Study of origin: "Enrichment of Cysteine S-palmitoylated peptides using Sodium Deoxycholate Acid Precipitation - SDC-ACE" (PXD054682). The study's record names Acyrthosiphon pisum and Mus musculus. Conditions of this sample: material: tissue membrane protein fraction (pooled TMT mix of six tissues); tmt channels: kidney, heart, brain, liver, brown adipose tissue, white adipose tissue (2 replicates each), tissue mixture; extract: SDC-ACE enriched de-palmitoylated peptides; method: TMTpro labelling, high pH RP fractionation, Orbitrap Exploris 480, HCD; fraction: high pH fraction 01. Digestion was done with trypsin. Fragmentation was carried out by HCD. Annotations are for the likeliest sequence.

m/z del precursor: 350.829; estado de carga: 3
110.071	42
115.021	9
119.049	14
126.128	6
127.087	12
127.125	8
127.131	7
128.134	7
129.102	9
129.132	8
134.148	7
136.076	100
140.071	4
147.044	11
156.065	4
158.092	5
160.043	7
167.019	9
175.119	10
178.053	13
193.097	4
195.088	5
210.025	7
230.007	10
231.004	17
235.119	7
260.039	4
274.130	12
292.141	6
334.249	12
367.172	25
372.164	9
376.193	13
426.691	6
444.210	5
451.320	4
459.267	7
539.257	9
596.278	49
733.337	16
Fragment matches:
y1 +R	175.12
y4 +GSG	376.19
y5 +Y	539.26
y6 +G	596.28
y7 +H	733.34
y7++	367.17
y9++ +GP	444.21
y1-NH3	158.09
a2	193.10
internal-HG	195.09
internal-PH	235.12
internal-GPH	292.14
H immonium	110.07
Y immonium	136.08
Candidates, best first:
- YGPHGYGSGR | 99%
Bonds covered: 6 of 9
Source protein: Hornerin (HRNR, Q86YZ3)
Residues: 558-567
Precursor neutral mass: 1049.465 Da
Termini: one end was not made by the enzyme